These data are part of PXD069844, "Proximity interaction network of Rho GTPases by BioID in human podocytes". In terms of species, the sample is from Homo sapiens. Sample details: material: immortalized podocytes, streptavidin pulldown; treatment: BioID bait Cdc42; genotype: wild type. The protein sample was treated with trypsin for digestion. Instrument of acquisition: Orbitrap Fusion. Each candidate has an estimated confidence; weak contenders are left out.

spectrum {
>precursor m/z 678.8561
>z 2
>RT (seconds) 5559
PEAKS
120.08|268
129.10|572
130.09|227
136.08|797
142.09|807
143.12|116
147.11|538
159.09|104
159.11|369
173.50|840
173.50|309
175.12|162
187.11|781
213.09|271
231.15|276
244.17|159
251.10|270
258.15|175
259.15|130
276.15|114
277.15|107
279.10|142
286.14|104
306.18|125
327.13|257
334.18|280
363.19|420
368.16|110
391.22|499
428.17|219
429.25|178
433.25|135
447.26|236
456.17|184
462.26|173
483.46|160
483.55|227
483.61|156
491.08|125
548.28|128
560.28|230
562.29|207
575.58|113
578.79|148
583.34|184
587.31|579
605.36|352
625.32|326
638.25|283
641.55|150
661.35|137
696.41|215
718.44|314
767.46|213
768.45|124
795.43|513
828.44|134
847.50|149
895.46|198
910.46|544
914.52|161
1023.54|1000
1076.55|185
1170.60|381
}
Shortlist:
1. K(+58.01)FLDGIYVSEK (75%)
Measured neutral mass: 1355.698 Da
Matched peaks: y9 1023.54; imm Y 136.08; y1-H2O 129.10; y8 910.46; y1 147.11; y7 795.43; y3 363.19; y10 1170.60; a1 159.11; y5 625.32; b2 334.18; imm F 120.08; b3 447.26; y1-NH3 130.09; b4 562.29; b7 895.46; b3-H2O 429.25; y2-H2O 258.15; y4 462.26; int. GIYV 433.25; a2 306.18; y2 276.15; int. LDG 286.14